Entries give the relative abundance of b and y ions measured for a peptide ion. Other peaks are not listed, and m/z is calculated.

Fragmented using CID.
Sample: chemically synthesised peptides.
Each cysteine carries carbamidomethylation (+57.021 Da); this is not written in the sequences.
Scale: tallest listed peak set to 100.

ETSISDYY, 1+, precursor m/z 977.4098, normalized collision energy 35
345.145 <8> (y2)
431.214 <6> (b4)
518.246 <8> (b5)
547.203 <22> (y4)
633.273 <37> (b6)
660.288 <18> (y5)
747.320 <20> (y6)
796.336 <100> (b7)

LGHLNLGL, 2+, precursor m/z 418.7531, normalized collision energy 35
132.102 <14> (y1)
171.113 <6> (b2)
189.123 <45> (y2)
302.207 <22> (y3)
308.172 <15> (b3)
324.695 <3> (b6(2+))
333.700 <1> (y6(2+))
353.206 <23> (b7(2+))
362.211 <5> (y7(2+))
529.334 <5> (y5)
535.299 <26> (b5)
648.383 <88> (b6)
705.404 <100> (b7)
723.415 <5> (y7)

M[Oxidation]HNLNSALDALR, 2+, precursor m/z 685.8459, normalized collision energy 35
285.102 <32> (b2)
288.203 <3> (y2)
359.240 <31> (y3)
399.145 <17> (b3)
474.267 <18> (y4)
512.229 <24> (b4)
587.351 <15> (y5)
612.328 <21> (y11(2+))
626.271 <14> (b5)
658.388 <17> (y6)
713.304 <4> (b6)
745.420 <32> (y7)
784.341 <6> (b7)
859.463 <61> (y8)
897.425 <10> (b8)
972.547 <53> (y9)
1012.452 <21> (b9)
1083.489 <4> (b10)
1086.590 <100> (y10)
1196.573 <7> (b11)
1223.649 <3> (y11)

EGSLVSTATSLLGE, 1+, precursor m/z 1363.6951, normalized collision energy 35
486.256 <3> (b5)
518.282 <2> (y5)
619.330 <5> (y6)
674.336 <14> (b7)
690.367 <6> (y7)
745.373 <11> (b8)
791.415 <8> (y8)
846.420 <13> (b9)
878.447 <27> (y9)
933.452 <11> (b10)
977.515 <5> (y10)
1046.536 <38> (b11)
1159.620 <100> (b12)
1177.631 <2> (y12)
1216.642 <59> (b13)
1234.652 <2> (y13)

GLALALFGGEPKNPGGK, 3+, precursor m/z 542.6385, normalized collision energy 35
171.113 <8> (b2)
242.150 <14> (b3)
261.156 <1> (y3)
349.203 <61> (y7(2+))
355.234 <10> (b4)
358.208 <11> (y4)
413.725 <2> (y8(2+))
426.271 <11> (b5)
442.235 <4> (y9(2+))
470.746 <14> (y10(2+))
472.251 <3> (y5)
600.346 <22> (y6)
634.854 <5> (b13(2+))
636.341 <52> (y13(2+))
683.380 <3> (b14(2+))
686.424 <7> (b7)
692.883 <70> (y14(2+))
697.399 <11> (y7)
711.891 <1> (b15(2+))
728.401 <100> (y15(2+))
740.401 <1> (b16(2+))
743.445 <2> (b8)
784.943 <2> (y16(2+))
800.466 <1> (b9)
883.463 <1> (y9)
929.509 <12> (b10)
940.485 <1> (y10)

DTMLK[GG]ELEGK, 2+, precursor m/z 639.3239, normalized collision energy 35
204.134 <24> (y2)
217.082 <7> (b2)
288.155 <3> (y5(2+))
333.177 <23> (y3)
348.122 <20> (b3)
409.224 <4> (y6(2+))
416.697 <3> (b6(2+))
446.261 <19> (y4)
461.206 <18> (b4)
465.766 <21> (y7(2+))
473.239 <3> (b7(2+))
531.287 <62> (y8(2+))
537.760 <4> (b8(2+))
566.271 <5> (b9(2+))
575.304 <58> (y5)
581.810 <100> (y9(2+))
703.344 <22> (b5)
817.441 <71> (y6)
832.387 <11> (b6)
930.525 <34> (y7)
945.471 <24> (b7)
1061.566 <11> (y8)
1074.514 <49> (b8)
1131.535 <10> (b9)

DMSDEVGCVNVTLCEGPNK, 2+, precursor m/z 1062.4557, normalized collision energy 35
358.208 <3> (y3)
415.230 <7> (y4)
449.134 <2> (b4)
544.273 <7> (y5)
578.176 <6> (b5)
677.245 <12> (b6)
704.303 <36> (y6)
734.266 <6> (b7)
773.871 <4> (y14(2+))
817.387 <26> (y7)
838.393 <3> (y15(2+))
894.297 <11> (b8)
895.906 <6> (y16(2+))
918.435 <78> (y8)
939.422 <10> (y17(2+))
993.365 <30> (b9)
1004.942 <2> (y18(2+))
1017.503 <20> (y9)
1107.408 <6> (b10)
1131.546 <66> (y10)
1206.477 <50> (b11)
1230.615 <25> (y11)
1307.524 <11> (b12)
1390.645 <23> (y12)
1420.608 <16> (b13)
1447.667 <100> (y13)
1546.735 <20> (y14)
1580.639 <8> (b14)
1675.778 <4> (y15)
1709.682 <10> (b15)
1766.703 <7> (b16)
1977.799 <3> (b18)

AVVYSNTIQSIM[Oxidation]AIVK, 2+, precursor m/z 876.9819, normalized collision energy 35
246.181 <2> (y2)
270.181 <4> (b3)
359.265 <5> (y3)
430.302 <15> (y4)
433.245 <5> (b4)
453.260 <2> (y8(2+))
520.277 <8> (b5)
577.338 <36> (y5)
617.347 <3> (y11(2+))
634.320 <5> (b6)
660.863 <3> (y12(2+))
690.422 <18> (y6)
735.367 <14> (b7)
742.395 <34> (y13(2+))
777.454 <56> (y7)
791.929 <26> (y14(2+))
841.463 <5> (y15(2+))
848.451 <27> (b8)
905.512 <100> (y8)
976.510 <13> (b9)
1018.597 <39> (y9)
1063.542 <8> (b10)
1119.644 <23> (y10)
1176.626 <7> (b11)
1233.687 <23> (y11)
1320.719 <33> (y12)
1323.661 <12> (b12)
1394.698 <8> (b13)
1483.782 <10> (y13)
1507.782 <24> (b14)
1582.851 <1> (y14)
1606.851 <10> (b15)

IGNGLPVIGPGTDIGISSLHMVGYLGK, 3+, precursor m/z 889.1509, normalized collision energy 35
455.261 <4> (b5)
737.908 <3> (y14(2+))
764.466 <1> (b8)
821.488 <2> (b9)
874.456 <2> (y17(2+))
904.471 <1> (y8)
922.982 <5> (y18(2+))
951.493 <14> (y19(2+))
1008.035 <6> (y20(2+))
1106.096 <100> (y22(2+))
1191.637 <2> (b13)

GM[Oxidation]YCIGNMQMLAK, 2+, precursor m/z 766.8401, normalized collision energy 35
218.150 <3> (y2)
331.234 <9> (y3)
361.190 <1> (y6(2+))
368.127 <6> (b3)
446.723 <1> (y8(2+))
462.274 <14> (y4)
503.265 <2> (y9(2+))
528.158 <12> (b4)
583.280 <2> (y10(2+))
590.333 <14> (y5)
641.242 <39> (b5)
664.812 <30> (y11(2+))
698.264 <5> (b6)
721.374 <17> (y6)
738.329 <25> (y12(2+))
812.307 <5> (b7)
835.416 <17> (y7)
892.438 <100> (y8)
943.347 <7> (b8)
1005.522 <34> (y9)
1071.406 <8> (b9)
1165.553 <19> (y10)
1202.446 <7> (b10)
1315.530 <13> (b11)
1328.616 <14> (y11)
1386.567 <14> (b12)